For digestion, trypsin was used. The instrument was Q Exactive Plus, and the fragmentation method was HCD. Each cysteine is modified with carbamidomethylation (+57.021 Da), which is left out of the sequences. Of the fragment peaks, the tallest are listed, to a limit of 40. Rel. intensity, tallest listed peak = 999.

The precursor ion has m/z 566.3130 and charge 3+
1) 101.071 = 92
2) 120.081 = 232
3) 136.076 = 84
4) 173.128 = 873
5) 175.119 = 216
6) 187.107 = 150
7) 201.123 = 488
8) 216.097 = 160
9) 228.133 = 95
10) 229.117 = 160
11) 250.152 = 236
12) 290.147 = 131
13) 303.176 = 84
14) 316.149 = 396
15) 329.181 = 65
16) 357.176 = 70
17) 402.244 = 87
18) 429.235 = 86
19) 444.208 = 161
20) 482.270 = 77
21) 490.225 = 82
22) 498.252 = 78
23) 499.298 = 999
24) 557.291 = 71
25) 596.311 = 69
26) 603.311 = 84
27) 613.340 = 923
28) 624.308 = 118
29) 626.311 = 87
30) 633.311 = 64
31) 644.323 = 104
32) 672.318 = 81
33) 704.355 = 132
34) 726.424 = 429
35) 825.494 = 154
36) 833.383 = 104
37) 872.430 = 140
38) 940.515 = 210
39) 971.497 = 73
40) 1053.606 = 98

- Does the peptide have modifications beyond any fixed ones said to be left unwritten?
  The answer is no.

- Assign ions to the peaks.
  y1 = 175.119, y2 = 303.176, y3 = 402.244, y4 = 499.298, y4++ = 250.152, y5 = 613.340, y6 = 726.424, y7 = 825.494, y8 = 940.515, y9 = 1053.606, b2 = 201.123, b3 = 316.149, b4 = 429.235, b6 = 644.323, b8 = 872.430, b9 = 971.497, y4-NH3 = 482.270, y5-NH3 = 596.311, b5-H2O = 498.252, b6-H2O = 626.311, a2 = 173.128, int. SQ = 216.097, int. IN = 228.133, int. LD = 229.117, int. LSQ = 329.181, int. QLD = 357.176, int. DLSQ = 444.208, Q immonium = 101.071

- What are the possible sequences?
  SLDLSQLDVINPVQR
Certainty: high
Alternative assignments: none